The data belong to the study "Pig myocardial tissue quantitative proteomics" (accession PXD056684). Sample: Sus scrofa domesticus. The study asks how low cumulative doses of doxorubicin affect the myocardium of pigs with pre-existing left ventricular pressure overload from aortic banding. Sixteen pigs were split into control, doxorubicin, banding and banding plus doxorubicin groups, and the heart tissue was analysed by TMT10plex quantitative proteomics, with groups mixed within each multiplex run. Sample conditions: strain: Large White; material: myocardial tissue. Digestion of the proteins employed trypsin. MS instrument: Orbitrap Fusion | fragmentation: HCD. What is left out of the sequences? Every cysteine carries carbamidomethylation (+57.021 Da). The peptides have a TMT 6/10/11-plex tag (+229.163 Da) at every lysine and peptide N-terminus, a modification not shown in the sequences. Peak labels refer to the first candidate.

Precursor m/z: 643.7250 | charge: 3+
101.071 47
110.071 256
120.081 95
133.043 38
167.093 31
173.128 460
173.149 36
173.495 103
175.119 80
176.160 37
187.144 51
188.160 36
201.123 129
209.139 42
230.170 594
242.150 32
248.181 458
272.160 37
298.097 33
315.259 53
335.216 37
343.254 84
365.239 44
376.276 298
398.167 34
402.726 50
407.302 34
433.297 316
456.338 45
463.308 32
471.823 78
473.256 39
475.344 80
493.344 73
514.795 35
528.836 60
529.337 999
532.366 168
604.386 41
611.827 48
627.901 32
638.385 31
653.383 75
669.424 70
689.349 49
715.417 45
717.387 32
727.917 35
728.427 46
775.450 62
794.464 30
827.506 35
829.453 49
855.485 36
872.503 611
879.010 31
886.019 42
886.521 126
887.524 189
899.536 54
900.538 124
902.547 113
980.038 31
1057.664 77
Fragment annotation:
ion	m/z
y1	376.276
y2	475.344
y3	604.386
y5	775.450
y6	872.503
b1	343.254
b2	456.338
b3^2	407.302
b4^2	471.823
b5	1057.664
b5^2	529.337
b9^2	727.917
b4-NH3^2	463.308
a1	315.259
int PGNE	398.167
int LKED	715.417
tag ion	230.170
Peptide call: LLKEDPGNEVK, probability 0.99
Modified residues: only the fixed ones
Elemental formula: C78[13C]12H152N17[15N]3O25
Theoretical neutral mass: 1928.1551 Da
Precursor mass error: -1.0 ppm
Explained intensity: 44%
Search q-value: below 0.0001
Measured neutral mass: 1928.153 Da
Order not fixed by the main ion series: G7-N8